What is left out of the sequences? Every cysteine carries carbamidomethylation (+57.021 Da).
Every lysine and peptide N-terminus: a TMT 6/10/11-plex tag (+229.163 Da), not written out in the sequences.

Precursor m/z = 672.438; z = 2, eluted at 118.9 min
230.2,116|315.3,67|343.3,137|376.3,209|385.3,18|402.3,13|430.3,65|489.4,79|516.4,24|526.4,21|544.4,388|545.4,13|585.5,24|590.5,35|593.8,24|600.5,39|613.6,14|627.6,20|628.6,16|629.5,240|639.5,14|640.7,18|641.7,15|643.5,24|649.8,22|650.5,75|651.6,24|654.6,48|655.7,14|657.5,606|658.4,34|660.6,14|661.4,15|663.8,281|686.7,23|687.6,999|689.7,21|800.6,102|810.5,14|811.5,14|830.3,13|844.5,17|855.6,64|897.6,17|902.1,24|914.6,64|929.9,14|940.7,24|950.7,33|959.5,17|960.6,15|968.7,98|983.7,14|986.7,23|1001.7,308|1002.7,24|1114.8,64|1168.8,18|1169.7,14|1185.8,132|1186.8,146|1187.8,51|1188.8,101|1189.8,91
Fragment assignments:
315.3,a1
343.3,b1
376.3,y1
430.3,b2
489.4,y2
516.4,a3
526.4,b3-H2O
544.4,b3
545.4,b3+i
590.5,y3
629.5,a4
639.5,b4-H2O
657.5,b4
658.4,b4+i
663.8,precursor-H2O(2+)
687.6,y4
800.6,y5
855.6,b6
914.6,y6
940.7,a7
950.7,b7-H2O
968.7,b7
1001.7,y7
1002.7,y7+i
Proposed peptides:
1. LSNIPTIK (99%)
PTMs: only the fixed ones; Calculated mass: 1342.8590 Da; Matched intensity: 74%; Backbone bonds with an ion: 7 of 7; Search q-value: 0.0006; Protein's organism: Homo sapiens; Precursor neutral mass: 1342.861 Da; Order not fixed by the main ion series: none

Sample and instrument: Sample: Homo sapiens. Experimental condition: run type: fraction series; strain: Jurkat; material: cells; health: T-cell acute lymphoblastic leukemia cell line; time: 4 hours; tmt channels: vehicle (DMSO) x3, ALV1 1 µM, ALV2 1 µM; fraction: 19. Proteins were proteolysed with trypsin. Instrument: Orbitrap Fusion Lumos; fragmentation: CID. Fragments were measured at unit resolution, so match them within 0.5 m/z.